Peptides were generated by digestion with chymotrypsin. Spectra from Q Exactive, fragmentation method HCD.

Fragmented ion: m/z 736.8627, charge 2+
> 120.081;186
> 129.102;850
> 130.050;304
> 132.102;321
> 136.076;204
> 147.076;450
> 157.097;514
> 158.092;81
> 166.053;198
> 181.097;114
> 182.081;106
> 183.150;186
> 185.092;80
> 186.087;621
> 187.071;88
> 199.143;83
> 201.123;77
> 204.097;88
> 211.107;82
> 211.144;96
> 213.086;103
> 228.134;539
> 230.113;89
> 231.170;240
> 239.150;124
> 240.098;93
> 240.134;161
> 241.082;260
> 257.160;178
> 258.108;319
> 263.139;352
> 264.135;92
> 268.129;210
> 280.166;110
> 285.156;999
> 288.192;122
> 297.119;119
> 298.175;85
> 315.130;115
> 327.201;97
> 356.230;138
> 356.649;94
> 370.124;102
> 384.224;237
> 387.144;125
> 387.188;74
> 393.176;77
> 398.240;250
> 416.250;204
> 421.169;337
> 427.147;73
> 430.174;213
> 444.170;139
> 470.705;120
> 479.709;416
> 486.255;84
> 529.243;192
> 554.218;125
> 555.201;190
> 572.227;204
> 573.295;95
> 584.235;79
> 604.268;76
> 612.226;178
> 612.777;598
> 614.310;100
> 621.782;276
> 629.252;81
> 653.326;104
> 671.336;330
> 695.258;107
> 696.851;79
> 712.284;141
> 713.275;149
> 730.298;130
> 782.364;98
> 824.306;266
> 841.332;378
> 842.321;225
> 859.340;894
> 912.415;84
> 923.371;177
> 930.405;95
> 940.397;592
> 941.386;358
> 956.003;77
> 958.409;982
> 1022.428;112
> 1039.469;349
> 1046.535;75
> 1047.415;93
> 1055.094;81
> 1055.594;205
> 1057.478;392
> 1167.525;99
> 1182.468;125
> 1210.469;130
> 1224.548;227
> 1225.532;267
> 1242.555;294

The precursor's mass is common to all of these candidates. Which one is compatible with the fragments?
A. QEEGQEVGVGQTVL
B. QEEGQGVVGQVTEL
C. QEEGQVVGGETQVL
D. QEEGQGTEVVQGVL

D, which is QEEGQGTEVVQGVL.

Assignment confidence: 99%
Matched peaks: 285.16 is int(VQG), 958.41 is b9, 859.34 is b8, 940.40 is b9-H2O, 1057.48 is b10, 841.33 is b8-H2O, 941.39 is b9-NH3, 1039.47 is b10-H2O, 132.10 is y1, 258.11 is b2, 1242.56 is b12, 1225.53 is b12-NH3, 241.08 is b2-NH3, 398.24 is y4-H2O, 231.17 is y2, 384.22 is int(VVQG), 1224.55 is b12-H2O, 842.32 is b8-NH3, 416.25 is y4, 572.23 is b5, 555.20 is b5-NH3, 612.23 is b6-NH3, 713.28 is b7-NH3, 712.28 is b7-H2O, 444.17 is b4, 730.30 is b7, 554.22 is b5-H2O, 288.19 is y3, 297.12 is int(EGQ-H2O), 315.13 is int(EGQ), 370.12 is b3-NH3, 1167.53 is b11-H2O, 327.20 is int(VVQ), 240.10 is b2-H2O, 230.11 is a2, 629.25 is b6, 387.19 is int(GTEV), 427.15 is b4-NH3